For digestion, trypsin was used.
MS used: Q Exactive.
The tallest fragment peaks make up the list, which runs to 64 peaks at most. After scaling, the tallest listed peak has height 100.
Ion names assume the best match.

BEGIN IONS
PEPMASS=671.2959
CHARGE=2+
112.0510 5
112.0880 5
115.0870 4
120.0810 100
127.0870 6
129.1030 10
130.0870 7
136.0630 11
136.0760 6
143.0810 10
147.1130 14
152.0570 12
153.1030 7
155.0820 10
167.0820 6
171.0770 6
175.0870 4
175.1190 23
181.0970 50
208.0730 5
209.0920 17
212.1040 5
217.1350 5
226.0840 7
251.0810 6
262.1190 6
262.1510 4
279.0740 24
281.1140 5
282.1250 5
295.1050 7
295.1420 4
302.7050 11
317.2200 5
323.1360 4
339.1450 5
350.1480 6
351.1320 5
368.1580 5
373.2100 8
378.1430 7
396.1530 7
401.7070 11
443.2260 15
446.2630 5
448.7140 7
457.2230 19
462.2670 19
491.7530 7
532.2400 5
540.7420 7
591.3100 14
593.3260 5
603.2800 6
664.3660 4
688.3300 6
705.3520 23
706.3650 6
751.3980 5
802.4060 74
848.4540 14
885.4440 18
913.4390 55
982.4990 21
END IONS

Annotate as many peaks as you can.
175.1190 = y1 +R, 462.2670 = y4 +SSL, 591.3100 = y5 +E, 705.3520 = y6 +N, 802.4060 = y7 +P, 401.7070 = y7^2, 540.7420 = y9^2 +PT[Phospho], 262.1190 = b3 +GGF, 688.3300 = y6-NH3, 885.4440 = y8-H3PO4, 443.2260 = y8-H3PO4^2, 982.4990 = y9-H3PO4, 491.7530 = y9-H3PO4^2, 212.1040 = PN internal, 251.0810 = PT[Phospho]-CO internal, 279.0740 = PT[Phospho] internal, 112.0880 = R-NH3 immonium, 120.0810 = F immonium

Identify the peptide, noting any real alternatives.
GGFPT[Phospho]PNESSLR (prob. 99%)